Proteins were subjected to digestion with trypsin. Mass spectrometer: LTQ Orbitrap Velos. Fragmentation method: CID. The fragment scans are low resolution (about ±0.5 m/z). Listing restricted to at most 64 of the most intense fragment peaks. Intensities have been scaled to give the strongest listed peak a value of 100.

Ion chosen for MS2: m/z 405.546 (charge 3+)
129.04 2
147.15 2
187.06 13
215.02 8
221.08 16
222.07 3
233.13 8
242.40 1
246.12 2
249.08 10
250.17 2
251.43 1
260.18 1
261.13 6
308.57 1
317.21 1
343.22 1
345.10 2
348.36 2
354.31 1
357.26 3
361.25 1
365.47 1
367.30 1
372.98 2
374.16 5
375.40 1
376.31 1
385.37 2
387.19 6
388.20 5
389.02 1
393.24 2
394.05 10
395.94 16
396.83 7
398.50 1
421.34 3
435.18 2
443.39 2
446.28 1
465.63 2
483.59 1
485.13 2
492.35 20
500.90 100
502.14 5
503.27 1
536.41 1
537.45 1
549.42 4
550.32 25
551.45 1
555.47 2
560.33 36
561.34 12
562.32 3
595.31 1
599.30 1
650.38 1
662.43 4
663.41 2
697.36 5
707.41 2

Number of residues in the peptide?
Length: 10 residues.

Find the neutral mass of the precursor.
1213.616 Da = 3 × (m/z − 1.00728).

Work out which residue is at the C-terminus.
R (arginine).

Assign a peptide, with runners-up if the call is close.
DVDRLNQQAR (99%)

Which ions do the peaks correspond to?
246.12 is y2+ | 374.16 is y3+ | 500.90 is y8++ | 550.32 is y9++ | 215.02 is b2+ | 421.34 is b7++ | 187.06 is a2+

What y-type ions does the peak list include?
y2, y3, y8 and y9.

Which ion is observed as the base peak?
The ion at m/z 500.90 is y8++, corresponding to the last 8 residues (DRLNQQAR), charge 2+.

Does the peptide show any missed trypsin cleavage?
1 found, after R4.